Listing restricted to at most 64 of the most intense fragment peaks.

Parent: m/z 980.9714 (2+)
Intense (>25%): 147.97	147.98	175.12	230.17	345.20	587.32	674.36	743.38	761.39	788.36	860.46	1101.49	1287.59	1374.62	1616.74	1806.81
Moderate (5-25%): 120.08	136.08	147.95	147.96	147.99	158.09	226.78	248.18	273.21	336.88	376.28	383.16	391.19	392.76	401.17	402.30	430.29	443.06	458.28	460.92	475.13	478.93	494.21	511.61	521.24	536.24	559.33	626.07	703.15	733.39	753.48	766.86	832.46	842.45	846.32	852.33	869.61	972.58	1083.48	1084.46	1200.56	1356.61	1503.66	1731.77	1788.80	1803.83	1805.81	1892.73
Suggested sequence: [+229.1629]-DLESSVPSESYFSER (high, 99%)
Precursor mass error: +0.9 ppm
Explained intensity: 71%
Measured neutral mass: 1959.928 Da
Residues the ladder does not order: P7-E9, S10-F12, S13-E14
Peak labels: 120.08 imm F; 136.08 imm Y; 158.09 y1-NH3; 175.12 y1; 230.17 intact tag; 345.20 b1; 391.19 y3; 401.17 internal-PSES; 430.29 a2; 458.28 b2; 494.21 y8-NH3++; 521.24 y4-NH3; 559.33 a3; 587.32 b3; 674.36 b4; 733.39 a5; 743.38 b5-H2O; 761.39 b5; 788.36 y6; 832.46 a6; 842.45 b6-H2O; 860.46 b6; 1083.48 y9-H2O; 1084.46 y9-NH3; 1101.49 y9; 1200.56 y10; 1287.59 y11; 1356.61 y12-H2O; 1374.62 y12; 1503.66 y13; 1616.74 y14

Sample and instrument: The analysed material came from Canis lupus familiaris. Cleavage enzyme: trypsin. Data acquired on Orbitrap Fusion Lumos.